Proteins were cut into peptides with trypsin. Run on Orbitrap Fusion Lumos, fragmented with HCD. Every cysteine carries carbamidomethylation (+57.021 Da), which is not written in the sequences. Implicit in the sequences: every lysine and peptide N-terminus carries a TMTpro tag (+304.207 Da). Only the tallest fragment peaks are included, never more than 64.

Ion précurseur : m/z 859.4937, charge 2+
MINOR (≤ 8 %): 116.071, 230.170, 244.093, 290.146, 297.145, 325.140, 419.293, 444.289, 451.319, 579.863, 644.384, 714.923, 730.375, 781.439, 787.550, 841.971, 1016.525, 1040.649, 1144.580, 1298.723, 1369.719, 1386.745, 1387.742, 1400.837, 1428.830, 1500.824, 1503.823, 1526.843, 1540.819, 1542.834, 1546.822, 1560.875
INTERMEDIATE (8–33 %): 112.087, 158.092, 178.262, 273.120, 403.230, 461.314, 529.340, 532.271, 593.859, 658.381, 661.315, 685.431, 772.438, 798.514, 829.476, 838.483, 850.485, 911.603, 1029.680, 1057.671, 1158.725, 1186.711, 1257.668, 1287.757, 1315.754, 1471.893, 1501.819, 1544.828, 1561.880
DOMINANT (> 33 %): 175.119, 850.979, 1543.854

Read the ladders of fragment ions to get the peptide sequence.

The precursor ion at m/z 859.4937 carries charge 2+, so its neutral mass is 1716.973 Da.

y series | from C-terminus | start H2O + H+ (19.018):
y1 175.119: +156.101 = R
y2 290.146: +115.027 = D
y3 403.230: +113.084 = L/I
y4 532.271: +129.041 = E
y5 661.315: +129.044 = E
y ion 1016.525: +355.210 = a gap, left open
y ion 1144.580: +128.055 = Q
y ion 1257.668: +113.088 = L/I
The whole peptide (MH+) lies 460.31 above the last y ion, matching R with the terminal +304.21

Reading from the N-terminal end, the b series starts at a proton (1.007):
b1 461.314: +460.307 = R with the terminal +304.21
b ion 1057.671: +596.357 = a gap, left open
b ion 1186.711: +129.040 = E
b ion 1315.754: +129.043 = E
b ion 1428.830: +113.076 = L/I
b ion 1543.854: +115.024 = D
From the last b ion to the whole peptide (MH+, less water): 156.12 = R

So far the sequence reads RLQ<gap 355.210>EELDR, with masses in place of the unread parts. Any L could be I.

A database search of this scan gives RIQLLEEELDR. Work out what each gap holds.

The gap of 355.210 is LLE, calculated 355.211.
Whole peptide: calculated 1716.969 Da, measured 1716.973.

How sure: very strong, 99%
Annotation: 175.119 [y1], 290.146 [y2], 403.230 [y3], 532.271 [y4], 661.315 [y5], 1016.525 [y8], 1144.580 [y9], 1257.668 [y10], 461.314 [b1], 1057.671 [b6], 529.340 [b6^2], 1186.711 [b7], 593.859 [b7^2], 1315.754 [b8], 658.381 [b8^2], 1428.830 [b9], 714.923 [b9^2], 1543.854 [b10], 772.438 [b10^2], 158.092 [y1-17], 273.120 [y2-17], 685.431 [b3-17], 798.514 [b4-17], 911.603 [b5-17], 1040.649 [b6-17], 1298.723 [b8-17], 1526.843 [b10-17], 1029.680 [a6], 1287.757 [a8], 1400.837 [a9], 850.485 [precursor-18^2], 850.979 [precursor-17^2], 112.087 [Imm-R-17]